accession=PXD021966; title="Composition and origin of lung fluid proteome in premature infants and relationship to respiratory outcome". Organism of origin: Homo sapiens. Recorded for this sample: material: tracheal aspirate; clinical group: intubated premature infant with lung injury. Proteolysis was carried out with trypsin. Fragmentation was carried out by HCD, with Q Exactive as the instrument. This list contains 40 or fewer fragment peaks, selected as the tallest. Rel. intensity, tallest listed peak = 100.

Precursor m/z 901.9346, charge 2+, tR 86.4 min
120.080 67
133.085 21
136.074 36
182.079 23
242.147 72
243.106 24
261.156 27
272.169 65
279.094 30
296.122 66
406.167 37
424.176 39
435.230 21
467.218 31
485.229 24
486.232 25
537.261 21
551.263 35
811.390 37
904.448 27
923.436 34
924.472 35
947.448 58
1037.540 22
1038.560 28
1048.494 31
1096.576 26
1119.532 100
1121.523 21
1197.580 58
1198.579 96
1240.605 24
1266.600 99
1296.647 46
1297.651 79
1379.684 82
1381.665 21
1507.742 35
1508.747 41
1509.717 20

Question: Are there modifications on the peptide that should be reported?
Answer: Negative.

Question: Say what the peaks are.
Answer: Imm-F 120.080, Imm-Y 136.074, y_1 182.079, internal LQ 242.147, internal QN 243.106, internal FL 261.156, y_2-NH3 279.094, y_2 296.122, y_3-H2O 406.167, y_3 424.176, y_4 537.261, b_10-H2O++ 551.263, b_14++ 811.390, b_8 947.448, b_9 1048.494, b_10 1119.532, b_11 1266.600, b_12 1379.684, b_13 1507.742, b_13 isotope 1508.747

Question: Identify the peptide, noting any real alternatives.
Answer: NTGREEFLTAFLQNY (prob. 99%)

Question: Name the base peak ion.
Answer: At m/z 1119.532 the ion is b_10, which denotes the first 10 residues (NTGREEFLTA), charge 1+.

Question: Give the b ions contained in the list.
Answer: b8, b9, b10, b11, b12, b13 and b14.